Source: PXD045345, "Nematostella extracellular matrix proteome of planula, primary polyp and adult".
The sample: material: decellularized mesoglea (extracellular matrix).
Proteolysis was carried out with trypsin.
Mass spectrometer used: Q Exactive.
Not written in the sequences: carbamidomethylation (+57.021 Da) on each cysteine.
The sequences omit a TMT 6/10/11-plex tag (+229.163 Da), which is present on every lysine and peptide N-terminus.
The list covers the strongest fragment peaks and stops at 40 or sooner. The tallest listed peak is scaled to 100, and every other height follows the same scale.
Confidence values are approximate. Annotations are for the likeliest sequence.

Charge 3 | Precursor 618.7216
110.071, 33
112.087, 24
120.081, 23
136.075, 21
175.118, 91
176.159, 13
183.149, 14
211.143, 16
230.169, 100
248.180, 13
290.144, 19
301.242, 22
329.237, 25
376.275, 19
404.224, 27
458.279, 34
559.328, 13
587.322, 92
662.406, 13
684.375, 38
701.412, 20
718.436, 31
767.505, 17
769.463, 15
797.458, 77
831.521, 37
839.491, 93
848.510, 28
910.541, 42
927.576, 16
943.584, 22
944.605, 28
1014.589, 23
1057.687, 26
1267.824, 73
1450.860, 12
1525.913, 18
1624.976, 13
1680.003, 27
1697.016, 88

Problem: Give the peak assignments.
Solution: y1 (175.118) | y4 (718.436) | y5 (831.521) | y6 (944.605) | y7 (1057.687) | y9 (1267.824) | y11 (1525.913) | b1 (329.237) | b2 (458.279) | b3 (587.322) | b4 (684.375) | b5 (797.458) | b6 (910.541) | y4-NH3 (701.412) | y6-NH3 (927.576) | a1 (301.242) | a3 (559.328) | a5 (769.463) | PI-CO internal (183.149) | PI internal (211.143) | R-NH3 immonium (112.087) | cleaved tag (230.169)

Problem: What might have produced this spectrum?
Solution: VEEPILLLGKER, 99%